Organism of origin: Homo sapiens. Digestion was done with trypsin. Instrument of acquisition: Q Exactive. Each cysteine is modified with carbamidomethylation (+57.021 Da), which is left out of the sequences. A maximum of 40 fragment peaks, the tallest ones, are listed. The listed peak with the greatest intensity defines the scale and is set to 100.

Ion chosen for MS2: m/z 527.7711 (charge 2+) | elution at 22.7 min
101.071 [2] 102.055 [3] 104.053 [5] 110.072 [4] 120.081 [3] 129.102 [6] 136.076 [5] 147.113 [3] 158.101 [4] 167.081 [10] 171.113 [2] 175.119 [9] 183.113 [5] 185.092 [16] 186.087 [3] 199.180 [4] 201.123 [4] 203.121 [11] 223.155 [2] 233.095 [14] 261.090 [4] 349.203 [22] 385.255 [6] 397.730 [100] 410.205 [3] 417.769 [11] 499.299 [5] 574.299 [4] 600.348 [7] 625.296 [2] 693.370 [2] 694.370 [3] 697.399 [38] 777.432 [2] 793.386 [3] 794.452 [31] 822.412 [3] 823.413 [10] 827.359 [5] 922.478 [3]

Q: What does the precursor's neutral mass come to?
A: With 1.00728 as the proton mass, (m/z − 1.00728) × 2 = 1053.528 Da.

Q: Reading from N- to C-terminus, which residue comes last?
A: R, that is, arginine.

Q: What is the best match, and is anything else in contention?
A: {"EMPPTNPIR": "99%"}

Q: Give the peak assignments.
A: 102.055 = a1, 104.053 = imm M, 175.119 = y1, 233.095 = a2, 261.090 = b2, 349.203 = y6 2+, 385.255 = y3, 397.730 = y7 2+, 410.205 = int(PPTN), 499.299 = y4, 600.348 = y5, 697.399 = y6, 777.432 = y7-NH3, 794.452 = y7

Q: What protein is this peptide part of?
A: 14-3-3 protein sigma (SFN, P31947), residues 161 to 169.